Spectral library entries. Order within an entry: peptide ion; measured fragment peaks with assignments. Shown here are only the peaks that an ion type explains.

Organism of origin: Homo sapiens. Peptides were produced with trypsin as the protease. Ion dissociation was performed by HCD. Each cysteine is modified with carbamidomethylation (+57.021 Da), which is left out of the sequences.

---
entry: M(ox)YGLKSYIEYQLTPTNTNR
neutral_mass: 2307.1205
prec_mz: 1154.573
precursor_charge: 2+
masses: [136.0765, 175.1194, 242.1874, 247.1081, 283.1114, 289.1626, 299.2080, 304.1298, 311.1067, 368.1284, 390.2111, 417.2140, 453.2177, 481.2135, 492.2831, 504.2529, 545.3098, 605.2957, 609.3093, 632.3441, 660.3209, 678.3330, 684.3453, 685.3289, 696.3408, 702.3546, 786.3801, 795.4052, 803.4023, 831.4040, 841.3920, 859.4025, 908.4866, 914.4677, 916.4863, 971.0045, 972.4876, 999.5227, 1026.5306, 1027.5270, 1037.5331, 1044.5460, 1081.0576, 1101.5386, 1122.5717, 1145.5684, 1146.0637, 1207.6108, 1264.5981, 1319.6351, 1328.6593, 1336.6523, 1392.6487, 1441.7438, 1449.7367, 1505.7385, 1542.7893, 1588.7646, 1606.7869, 1612.8048, 1681.8260, 1682.8163, 1699.8347, 1827.9225, 1998.0410]
heights: [18, 62, 25, 33, 67, 41, 20, 105, 287, 357, 70, 68, 154, 167, 24, 48, 29, 25, 69, 78, 25, 17, 21, 66, 108, 1000, 29, 79, 438, 21, 41, 83, 67, 113, 243, 23, 107, 75, 20, 32, 53, 242, 29, 78, 707, 116, 208, 333, 36, 21, 29, 392, 47, 37, 289, 73, 85, 33, 114, 219, 35, 43, 522, 128, 17]
label: ["imm(Y)", "y1", "internal LK", "b2-CH4SO", "a2", "y2", "internal GLK", "b3-CH4SO", "b2", "b3", "y3", "b4-CH4SO", "a4", "b4", "internal LKSY", "y4", "b5-CH4SO", "y5", "b5", "b6-CH4SO", "y11-NH3 2+", "b6-H2O", "y6-H2O", "y6-NH3", "b6", "y6", "y7-NH3", "b7-CH4SO", "y7", "a7", "b7-H2O", "b7", "b8-CH4SO", "y15 2+", "y8", "y16 2+", "b8", "y17 2+", "y9-H2O", "y9-NH3", "b9-CH4SO", "y9", "y18 2+", "b9", "parent-CH4SO 2+", "parent-H2O 2+", "parent-NH3 2+", "y10", "b10", "y11-NH3", "b11-CH4SO", "y11", "b11", "b12-CH4SO", "y12", "b12", "b13-CH4SO", "b13-H2O", "b13", "y13", "y14-H2O", "y14-NH3", "y14", "y15", "y17"]
Probability correct: 0.99

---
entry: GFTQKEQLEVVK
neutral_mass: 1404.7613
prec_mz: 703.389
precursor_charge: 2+
masses: [120.0810, 129.1024, 130.0865, 147.1129, 177.1024, 205.0975, 212.1029, 228.1707, 230.1136, 243.1332, 246.1814, 257.1606, 288.1346, 306.1431, 340.1980, 342.1999, 345.2497, 353.1818, 358.2080, 371.1912, 416.1927, 434.2043, 466.7441, 474.2929, 486.7892, 500.2372, 522.2623, 522.7573, 531.2673, 541.8164, 542.3093, 550.8203, 562.2983, 580.7976, 581.2980, 587.3766, 592.3389, 601.3443, 673.3262, 674.8782, 691.3415, 694.3846, 694.8803, 698.4067, 715.4359, 802.3795, 819.3975, 826.4677, 844.4766, 914.4662, 915.4589, 932.4813, 972.5718, 1043.5123, 1044.5116, 1061.5256, 1082.6145, 1083.6072, 1100.6360, 1142.5909, 1160.5969, 1201.6818, 1242.6400, 1259.6643]
heights: [263, 514, 391, 881, 716, 503, 69, 122, 452, 61, 904, 60, 262, 307, 49, 60, 445, 61, 74, 54, 200, 67, 47, 293, 172, 69, 119, 102, 182, 141, 338, 79, 82, 66, 80, 199, 135, 643, 91, 89, 222, 383, 480, 91, 252, 51, 169, 255, 1000, 50, 59, 191, 812, 100, 119, 448, 53, 160, 210, 83, 380, 178, 54, 152]
label: ["imm(F)", "y1-H2O", "y1-NH3", "y1", "a2", "b2", "internal TQ-H2O", "y2-H2O", "internal TQ", "internal LE", "y2", "internal QK", "b3-H2O", "b3", "internal TQK-H2O", "internal LEV", "y3", "internal EQL-H2O", "internal TQK", "internal EQL", "b4-H2O", "b4", "b8 2+", "y4", "y8 2+", "internal EQLE", "b9-H2O 2+", "b9-NH3 2+", "b9 2+", "y9-H2O 2+", "y9-NH3 2+", "y9 2+", "b5", "b10 2+", "b10 2+ isotope", "y5", "y10-H2O 2+", "y10 2+", "b6-H2O", "y11 2+", "b6", "parent-H2O 2+", "parent-NH3 2+", "y6-NH3", "y6", "b7-NH3", "b7", "y7-H2O", "y7", "b8-H2O", "b8-NH3", "b8", "y8", "b9-H2O", "b9-H2O isotope", "b9", "y9-H2O", "y9-NH3", "y9", "b10-H2O", "b10", "y10", "b11-NH3", "b11"]
Probability correct: 0.99